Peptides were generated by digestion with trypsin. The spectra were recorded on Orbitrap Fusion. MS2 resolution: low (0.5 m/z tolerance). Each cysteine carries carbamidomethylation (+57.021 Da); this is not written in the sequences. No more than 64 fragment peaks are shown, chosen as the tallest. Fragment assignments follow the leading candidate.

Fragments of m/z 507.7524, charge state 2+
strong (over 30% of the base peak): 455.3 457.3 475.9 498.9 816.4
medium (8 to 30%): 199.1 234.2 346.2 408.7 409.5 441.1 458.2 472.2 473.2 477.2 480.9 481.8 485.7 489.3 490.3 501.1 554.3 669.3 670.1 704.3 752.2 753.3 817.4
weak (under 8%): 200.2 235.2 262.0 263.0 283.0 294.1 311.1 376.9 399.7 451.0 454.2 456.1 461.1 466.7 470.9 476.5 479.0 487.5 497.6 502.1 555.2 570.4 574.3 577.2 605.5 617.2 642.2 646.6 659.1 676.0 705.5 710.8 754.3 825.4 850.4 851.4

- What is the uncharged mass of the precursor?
  In daltons, 1013.490, from (m/z − 1.00728) × 2.

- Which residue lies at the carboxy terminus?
  That is lysine (K).

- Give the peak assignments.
  199.1 -> b2; 294.1 -> y2; 346.2 -> b3; 408.7 -> y6^2; 441.1 -> y3; 457.3 -> y7^2; 498.9 -> precursor-H2O^2; 554.3 -> y4; 555.2 -> y4 iso1; 574.3 -> b5; 669.3 -> y5; 816.4 -> y6; 850.4 -> b7-H2O

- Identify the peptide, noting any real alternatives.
  * TPFDIFM[+15.9949]K: very strong